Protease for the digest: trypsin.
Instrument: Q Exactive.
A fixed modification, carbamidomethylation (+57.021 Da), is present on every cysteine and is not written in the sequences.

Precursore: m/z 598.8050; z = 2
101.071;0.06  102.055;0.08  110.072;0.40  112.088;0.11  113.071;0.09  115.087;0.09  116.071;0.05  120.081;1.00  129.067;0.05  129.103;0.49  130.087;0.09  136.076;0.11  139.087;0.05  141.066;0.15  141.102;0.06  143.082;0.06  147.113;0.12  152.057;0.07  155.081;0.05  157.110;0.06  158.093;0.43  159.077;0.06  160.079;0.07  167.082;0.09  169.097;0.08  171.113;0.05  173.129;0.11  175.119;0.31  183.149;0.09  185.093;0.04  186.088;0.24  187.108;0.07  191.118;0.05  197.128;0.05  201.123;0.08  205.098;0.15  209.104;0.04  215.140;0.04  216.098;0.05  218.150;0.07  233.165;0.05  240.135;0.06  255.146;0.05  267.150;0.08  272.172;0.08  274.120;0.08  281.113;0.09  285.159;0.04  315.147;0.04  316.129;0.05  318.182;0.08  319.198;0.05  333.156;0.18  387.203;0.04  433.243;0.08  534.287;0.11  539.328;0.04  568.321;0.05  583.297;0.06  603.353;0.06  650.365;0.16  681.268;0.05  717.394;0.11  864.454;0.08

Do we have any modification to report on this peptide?
Modifications to report: none.

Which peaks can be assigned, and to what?
147.11 (y1 +K) | 218.15 (y2 +A) | 319.20 (y3 +T) | 433.24 (y4 +N) | 603.35 (y6 +GL) | 717.39 (y7 +N) | 864.45 (y8 +F) | 186.09 (b2 +NA) | 333.16 (b3 +F) | 129.10 (y1-H2O) | 130.09 (y1-NH3) | 201.12 (y2-NH3) | 315.15 (b3-H2O) | 316.13 (b3-NH3) | 158.09 (a2) | 120.08 (F immonium)

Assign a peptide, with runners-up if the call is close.
NAFFNGLNTAK
Confidence: 0.99

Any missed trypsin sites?
There are none.